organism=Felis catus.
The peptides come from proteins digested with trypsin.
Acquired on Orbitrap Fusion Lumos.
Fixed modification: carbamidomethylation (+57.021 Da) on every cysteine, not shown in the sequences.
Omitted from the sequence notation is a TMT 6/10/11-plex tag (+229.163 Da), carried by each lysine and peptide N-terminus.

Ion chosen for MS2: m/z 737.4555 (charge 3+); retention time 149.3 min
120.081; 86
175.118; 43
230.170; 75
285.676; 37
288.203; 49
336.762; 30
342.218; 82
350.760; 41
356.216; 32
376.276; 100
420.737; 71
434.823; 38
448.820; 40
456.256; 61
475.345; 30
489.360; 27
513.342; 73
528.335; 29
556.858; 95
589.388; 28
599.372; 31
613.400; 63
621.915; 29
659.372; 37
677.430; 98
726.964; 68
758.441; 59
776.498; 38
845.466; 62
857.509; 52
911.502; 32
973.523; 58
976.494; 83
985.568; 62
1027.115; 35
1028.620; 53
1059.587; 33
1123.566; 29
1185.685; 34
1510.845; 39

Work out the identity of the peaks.
ion	m/z
y1 +R	175.118
y2 +L	288.203
y5 +LEE	659.372
y6 +V	758.441
y7 +V	857.509
y8 +Q	985.568
y10 +SI	1185.685
y13 +PVE	1510.845
b2(2+) +KL	350.760
b4(2+) +PV	448.820
b5(2+) +E	513.342
b6(2+) +S	556.858
b7(2+) +I	613.400
b8(2+) +Q	677.430
b9(2+) +V	726.964
b10(2+) +V	776.498
intact tag	230.170

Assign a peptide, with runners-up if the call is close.
KLPVESIQVVLEELR
Match confidence: very high
Next best: none

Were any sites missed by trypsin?
1 in total, after K1.